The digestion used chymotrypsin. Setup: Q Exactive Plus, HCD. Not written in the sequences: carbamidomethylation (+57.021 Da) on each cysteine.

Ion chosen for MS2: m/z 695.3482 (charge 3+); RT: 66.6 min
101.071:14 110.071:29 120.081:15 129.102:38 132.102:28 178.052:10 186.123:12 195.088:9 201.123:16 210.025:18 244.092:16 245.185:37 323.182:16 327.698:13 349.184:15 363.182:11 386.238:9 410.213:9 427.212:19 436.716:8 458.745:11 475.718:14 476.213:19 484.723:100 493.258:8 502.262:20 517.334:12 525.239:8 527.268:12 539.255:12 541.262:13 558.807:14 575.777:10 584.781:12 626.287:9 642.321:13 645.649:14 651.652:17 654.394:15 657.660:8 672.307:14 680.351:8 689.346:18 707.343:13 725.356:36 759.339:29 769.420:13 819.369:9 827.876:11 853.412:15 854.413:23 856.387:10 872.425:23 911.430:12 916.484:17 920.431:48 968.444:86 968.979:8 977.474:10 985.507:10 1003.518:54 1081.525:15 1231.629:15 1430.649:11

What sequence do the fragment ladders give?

The precursor appears at m/z 695.3482 with charge 3+; its neutral mass is 2083.023 Da.

y series, read from the C-terminus, starting from water plus a proton (19.018):
y1 132.102: +113.084 = L/I
y2 245.185: +113.083 = L/I
y(n) 517.334: +272.149 = residues left unassigned
y(n) 654.394: +137.060 = H
y(n) 769.420: +115.026 = D
y(n) 916.484: +147.064 = F
y(n) 1003.518: +87.034 = S
y(n) 1231.629: +228.111 = possibly D + L/I, or E + V, or M + P
MH+ minus the last y ion: 852.40 = residues left unassigned

Stepping through the b ions from the N-terminus, beginning from a proton (1.007):
b2 186.123: +185.116 = possibly G + K
b3 323.182: +137.059 = H
b5 539.255: +216.073 = possibly D + T, or E + S
b6 626.287: +87.032 = S
b7 725.356: +99.069 = V
b8 853.412: +128.056 = Q
b9 968.444: +115.032 = D
b10 1081.525: +113.081 = L/I
b(n) 1430.649: +349.124 = possibly W + Y

The steps fix <185.116>H<216.073>SVQDLSFDH<272.149>LL, where a mass stands for residues that they leave open. I and L are not distinguished.

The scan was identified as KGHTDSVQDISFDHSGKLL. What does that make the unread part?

KG accounts for the 185.116 gap (calc. 185.116).
TD accounts for the 216.073 gap (calc. 216.075).
SGK accounts for the 272.149 gap (calc. 272.148).
Calculated mass 2083.033 Da; observed 2083.023 Da.

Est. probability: 0.99
Peak identities:
| m/z | ion |
|---|---|
| 132.102 | y1 |
| 245.185 | y2 |
| 517.334 | y5 |
| 654.394 | y6 |
| 327.698 | y6++ |
| 769.420 | y7 |
| 916.484 | y8 |
| 458.745 | y8++ |
| 1003.518 | y9 |
| 502.262 | y9++ |
| 558.807 | y10++ |
| 1231.629 | y11 |
| 680.351 | y12++ |
| 186.123 | b2 |
| 323.182 | b3 |
| 539.255 | b5 |
| 626.287 | b6 |
| 725.356 | b7 |
| 363.182 | b7++ |
| 853.412 | b8 |
| 427.212 | b8++ |
| 968.444 | b9 |
| 484.723 | b9++ |
| 1081.525 | b10 |
| 541.262 | b10++ |
| 584.781 | b11++ |
| 1430.649 | b13 |
| 827.876 | b15++ |
| 856.387 | b16++ |
| 920.431 | b17++ |
| 985.507 | y9-H2O |
| 493.258 | y9-H2O++ |
| 872.425 | y16-H2O++ |
| 707.343 | b7-H2O |
| 475.718 | b9-H2O++ |
| 476.213 | b9-NH3++ |
| 575.777 | b11-H2O++ |
| 819.369 | b15-NH3++ |
| 911.430 | b17-H2O++ |
| 689.346 | precursor-H2O+++ |
| 195.088 | internal GH |
| 201.123 | internal IS |
| 244.092 | internal QD |
| 386.238 | internal SGKL |
| 410.213 | internal HSGK |
| 101.071 | imm. Q |
| 110.071 | imm. H |
| 120.081 | imm. F |